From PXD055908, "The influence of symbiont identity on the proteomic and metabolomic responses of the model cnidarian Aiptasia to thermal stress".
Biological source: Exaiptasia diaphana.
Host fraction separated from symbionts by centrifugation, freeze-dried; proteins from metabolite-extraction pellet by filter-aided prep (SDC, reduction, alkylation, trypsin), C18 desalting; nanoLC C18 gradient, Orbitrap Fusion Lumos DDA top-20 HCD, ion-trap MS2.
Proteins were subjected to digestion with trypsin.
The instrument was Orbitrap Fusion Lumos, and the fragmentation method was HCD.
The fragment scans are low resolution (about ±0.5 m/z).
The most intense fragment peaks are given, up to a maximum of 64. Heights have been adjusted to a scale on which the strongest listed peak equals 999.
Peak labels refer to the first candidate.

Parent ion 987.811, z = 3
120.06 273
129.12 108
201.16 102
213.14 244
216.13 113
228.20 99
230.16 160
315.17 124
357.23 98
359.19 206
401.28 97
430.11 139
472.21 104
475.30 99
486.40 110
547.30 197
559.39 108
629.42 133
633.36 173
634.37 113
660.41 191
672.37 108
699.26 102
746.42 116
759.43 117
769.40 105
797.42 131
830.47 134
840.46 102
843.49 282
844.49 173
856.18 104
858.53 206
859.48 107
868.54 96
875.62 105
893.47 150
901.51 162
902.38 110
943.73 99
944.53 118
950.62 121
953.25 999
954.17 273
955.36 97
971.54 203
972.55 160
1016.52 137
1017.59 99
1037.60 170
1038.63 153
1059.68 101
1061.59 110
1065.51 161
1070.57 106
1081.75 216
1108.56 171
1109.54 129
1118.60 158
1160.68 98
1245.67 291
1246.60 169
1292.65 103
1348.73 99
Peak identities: y6 (633.36), y7 +I (746.42), y8 +F (893.47), y9 +G (950.62), y10 +S (1037.60), y11 +A (1108.56), y12 +H (1245.67), y18++ (953.25), y21++ +SGI (1081.75), y22+++ +L (759.43), b2 +DN (230.16), b3 +E (359.19), b4 +L (472.21), b5 +S (559.39), b9 (944.53), b2-NH3 (213.14), imm. F (120.06), y11 isotope (1109.54), y12 isotope (1246.60)
Best hit: DNELSQLSGIPGC[Carbamidomethyl]VFVHASGFIGGNETR (prob. 0.99)
Molecular formula: C127H197N37O43S
Monoisotopic mass: 2960.4087 Da
Explained intensity: 41%
Backbone bonds with an ion: 15 of 27
Protein's organism: Exaiptasia diaphana
Precursor neutral mass: 2960.411 Da
Order not fixed by the main ion series: D1-N2, S8-G9, P11-V16, G23-R28